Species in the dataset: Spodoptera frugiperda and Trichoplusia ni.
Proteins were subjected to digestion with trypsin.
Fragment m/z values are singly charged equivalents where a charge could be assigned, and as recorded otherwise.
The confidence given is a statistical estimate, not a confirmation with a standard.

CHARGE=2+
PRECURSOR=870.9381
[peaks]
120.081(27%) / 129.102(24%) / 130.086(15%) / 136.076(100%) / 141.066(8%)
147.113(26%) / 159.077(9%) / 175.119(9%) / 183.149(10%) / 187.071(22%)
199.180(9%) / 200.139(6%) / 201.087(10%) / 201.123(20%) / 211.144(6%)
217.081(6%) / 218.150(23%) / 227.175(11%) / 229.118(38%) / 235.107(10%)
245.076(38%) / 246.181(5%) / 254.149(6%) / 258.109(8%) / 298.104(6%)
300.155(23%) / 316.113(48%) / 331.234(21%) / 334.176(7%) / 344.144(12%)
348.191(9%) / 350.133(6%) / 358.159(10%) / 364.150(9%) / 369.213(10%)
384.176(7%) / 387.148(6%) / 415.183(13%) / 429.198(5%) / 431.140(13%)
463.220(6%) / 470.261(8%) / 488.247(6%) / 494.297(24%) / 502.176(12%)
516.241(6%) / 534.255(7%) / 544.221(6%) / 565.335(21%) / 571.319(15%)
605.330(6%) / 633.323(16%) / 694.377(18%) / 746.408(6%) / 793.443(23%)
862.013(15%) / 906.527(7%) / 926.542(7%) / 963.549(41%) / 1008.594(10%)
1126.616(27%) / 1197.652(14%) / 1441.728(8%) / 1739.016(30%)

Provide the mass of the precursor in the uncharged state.
(m/z − 1.00728) × 2 = 1739.862 Da.

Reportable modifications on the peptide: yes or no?
No modification to report.

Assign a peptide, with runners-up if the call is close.
ADIDEAYGIVEAYLAK
Estimated confidence: almost certain, 99%
Other candidates: none

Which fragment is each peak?
ion	m/z
y_1-H2O	129.102
y_1-NH3	130.086
imm(Y)	136.076
y_1	147.113
a_2	159.077
b_2	187.071
y_2-H2O	200.139
internal EA	201.087
y_2-NH3	201.123
internal DE-CO	217.081
y_2	218.150
internal DI	229.118
internal AY	235.107
internal DE	245.076
internal DEA-H2O	298.104
b_3	300.155
internal DEA	316.113
y_3	331.234
internal YGI	334.176
internal DID	344.144
internal AYL	348.191
internal IDE	358.159
internal EAY	364.150
b_4	415.183
internal IDEA	429.198
internal VEAY	463.220
y_4	494.297
b_5	544.221
y_5	565.335
y_6	694.377
y_7	793.443
y_8	906.527
y_9	963.549
y_10	1126.616
y_11	1197.652
y_13	1441.728

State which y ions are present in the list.
y1, y2, y3, y4, y5, y6, y7, y8, y9, y10, y11 and y13.